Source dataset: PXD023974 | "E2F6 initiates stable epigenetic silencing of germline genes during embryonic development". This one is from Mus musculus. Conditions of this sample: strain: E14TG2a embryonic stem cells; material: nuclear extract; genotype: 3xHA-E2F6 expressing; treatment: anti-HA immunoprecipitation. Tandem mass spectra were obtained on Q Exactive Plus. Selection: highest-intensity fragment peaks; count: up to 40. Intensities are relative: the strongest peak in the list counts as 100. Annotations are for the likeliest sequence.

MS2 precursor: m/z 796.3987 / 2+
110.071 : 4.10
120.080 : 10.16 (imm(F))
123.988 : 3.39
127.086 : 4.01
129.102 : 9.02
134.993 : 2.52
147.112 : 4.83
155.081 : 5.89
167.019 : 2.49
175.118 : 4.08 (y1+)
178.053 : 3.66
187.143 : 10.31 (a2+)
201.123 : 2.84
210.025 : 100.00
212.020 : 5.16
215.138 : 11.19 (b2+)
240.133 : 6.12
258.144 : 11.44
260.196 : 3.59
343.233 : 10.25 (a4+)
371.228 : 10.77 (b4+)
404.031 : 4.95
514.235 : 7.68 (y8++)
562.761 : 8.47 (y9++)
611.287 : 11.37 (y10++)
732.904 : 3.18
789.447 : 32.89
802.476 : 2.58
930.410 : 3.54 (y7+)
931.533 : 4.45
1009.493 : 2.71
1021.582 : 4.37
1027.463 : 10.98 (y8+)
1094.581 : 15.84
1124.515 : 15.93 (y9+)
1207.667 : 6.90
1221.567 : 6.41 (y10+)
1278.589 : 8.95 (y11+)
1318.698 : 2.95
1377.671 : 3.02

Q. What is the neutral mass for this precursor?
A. Neutral mass = 2 × (m/z − 1.00728) = 1590.783 Da.

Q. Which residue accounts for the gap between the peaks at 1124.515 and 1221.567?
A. Difference 97.052, in line with proline (P) (residue mass 97.053).

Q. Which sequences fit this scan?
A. TLVGPPPPSYTC[Carbamidomethyl]FR
Confidence in the match: very strong, 99%

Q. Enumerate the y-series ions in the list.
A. y1, y7, y8, y9, y10 and y11.

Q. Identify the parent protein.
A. E3 ubiquitin-protein ligase RBBP6 (Rbbp6, P97868), residues 151 to 164.